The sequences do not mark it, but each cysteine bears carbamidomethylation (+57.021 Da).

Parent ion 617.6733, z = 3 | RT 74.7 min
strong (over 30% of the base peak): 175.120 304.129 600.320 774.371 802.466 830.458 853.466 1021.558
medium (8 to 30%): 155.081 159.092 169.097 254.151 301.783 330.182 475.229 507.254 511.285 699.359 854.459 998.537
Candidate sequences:
  RTMAGISLPAPGVPAWAR [60%]
Measured neutral mass: 1849.998 Da
Interpreted peaks: [(155.081, "internal PG"), (159.092, "imm W"), (169.097, "internal PA"), (175.120, "y1"), (254.151, "internal PGV"), (511.285, "y10(2+)"), (600.320, "y5"), (699.359, "b7-18"), (830.458, "b8"), (853.466, "y8"), (998.537, "b10"), (1021.558, "y10")]

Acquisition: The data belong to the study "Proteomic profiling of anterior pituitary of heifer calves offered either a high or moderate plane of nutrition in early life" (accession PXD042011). Sample source (organism): Bos taurus. The sample: material: anterior pituitary; time: 21 weeks of age. Proteins were proteolysed with trypsin. Run on Q Exactive HF, fragmented with HCD.